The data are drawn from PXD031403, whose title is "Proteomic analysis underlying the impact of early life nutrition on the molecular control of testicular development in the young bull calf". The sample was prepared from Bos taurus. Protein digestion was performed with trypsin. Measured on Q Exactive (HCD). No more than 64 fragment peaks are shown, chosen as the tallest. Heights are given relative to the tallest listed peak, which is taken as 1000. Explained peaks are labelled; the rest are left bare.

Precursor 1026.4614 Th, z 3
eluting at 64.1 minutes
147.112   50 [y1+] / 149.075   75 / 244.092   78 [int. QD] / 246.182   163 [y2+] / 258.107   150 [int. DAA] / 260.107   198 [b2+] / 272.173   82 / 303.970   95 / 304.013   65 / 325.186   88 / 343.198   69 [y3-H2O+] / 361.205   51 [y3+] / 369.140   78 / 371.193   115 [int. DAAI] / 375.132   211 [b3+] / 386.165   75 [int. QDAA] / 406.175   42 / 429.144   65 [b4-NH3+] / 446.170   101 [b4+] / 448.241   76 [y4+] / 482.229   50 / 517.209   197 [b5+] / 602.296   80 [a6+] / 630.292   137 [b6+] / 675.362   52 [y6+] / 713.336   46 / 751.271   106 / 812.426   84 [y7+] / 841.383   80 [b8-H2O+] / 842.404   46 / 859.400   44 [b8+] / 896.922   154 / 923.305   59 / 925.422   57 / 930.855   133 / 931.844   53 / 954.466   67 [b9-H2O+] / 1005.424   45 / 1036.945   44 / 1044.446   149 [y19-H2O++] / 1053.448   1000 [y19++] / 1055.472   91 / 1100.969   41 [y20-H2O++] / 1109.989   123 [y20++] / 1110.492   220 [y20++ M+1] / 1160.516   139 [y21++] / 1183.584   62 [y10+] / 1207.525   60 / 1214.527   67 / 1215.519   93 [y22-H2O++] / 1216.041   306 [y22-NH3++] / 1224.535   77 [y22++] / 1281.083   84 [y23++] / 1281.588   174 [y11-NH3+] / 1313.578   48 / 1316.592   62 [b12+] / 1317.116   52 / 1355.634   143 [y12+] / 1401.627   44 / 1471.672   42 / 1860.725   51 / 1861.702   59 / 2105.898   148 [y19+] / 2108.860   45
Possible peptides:
1. MQDAAIQTIPSC[+57.0215]GSFDGDQQDHNLSDVK, 0.99
PTMs: carbamidomethylation on C12 | Precursor mass error: +3.9 ppm | Matched intensity: 73% | Bonds covered: 17 of 27 | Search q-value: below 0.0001 | Protein match: Cordon-bleu WH2 repeat protein like 1 (COBLL1, A0A3Q1NNE9) | Protein positions: 678-705